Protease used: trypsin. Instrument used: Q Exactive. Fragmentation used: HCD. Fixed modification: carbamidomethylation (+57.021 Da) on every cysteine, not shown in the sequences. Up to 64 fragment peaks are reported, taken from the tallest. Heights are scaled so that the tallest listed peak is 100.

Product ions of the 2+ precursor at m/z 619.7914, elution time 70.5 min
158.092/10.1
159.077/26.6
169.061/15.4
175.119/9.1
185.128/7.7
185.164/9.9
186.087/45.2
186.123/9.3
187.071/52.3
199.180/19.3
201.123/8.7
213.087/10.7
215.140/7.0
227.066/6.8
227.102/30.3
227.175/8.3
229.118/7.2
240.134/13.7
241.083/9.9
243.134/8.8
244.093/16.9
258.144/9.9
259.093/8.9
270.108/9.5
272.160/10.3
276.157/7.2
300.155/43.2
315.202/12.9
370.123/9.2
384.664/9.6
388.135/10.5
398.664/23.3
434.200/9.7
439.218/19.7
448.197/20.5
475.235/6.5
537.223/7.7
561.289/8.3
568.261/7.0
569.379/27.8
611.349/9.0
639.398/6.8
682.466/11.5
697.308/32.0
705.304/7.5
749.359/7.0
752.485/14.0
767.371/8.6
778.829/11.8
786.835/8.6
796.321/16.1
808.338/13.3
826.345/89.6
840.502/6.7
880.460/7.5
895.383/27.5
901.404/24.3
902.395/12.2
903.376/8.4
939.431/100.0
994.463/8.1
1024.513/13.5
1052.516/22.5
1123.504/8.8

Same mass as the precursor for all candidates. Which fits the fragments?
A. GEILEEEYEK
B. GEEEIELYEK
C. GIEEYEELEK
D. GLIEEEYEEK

A fits best. b and y ions matched: 9 for A, 4 for B, 3 for C and 4 for D.

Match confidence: 0.99
Fragment ions: 159.077 (a(2)) | 169.061 (b(2)-18) | 187.071 (b(2)) | 199.180 (int(IL-28)) | 215.140 (int(EI-28)) | 227.175 (int(IL)) | 241.083 (int(EE-18)) | 243.134 (int(EI)) | 258.144 (y(2)-18) | 259.093 (int(EE)) | 272.160 (a(3)) | 276.157 (y(2)) | 300.155 (b(3)) | 370.123 (int(EEE-18)) | 388.135 (int(EEE)) | 439.218 (y(3)) | 568.261 (y(4)) | 697.308 (y(5)) | 808.338 (y(6)-18) | 826.345 (y(6)) | 939.431 (y(7)) | 1052.516 (y(8))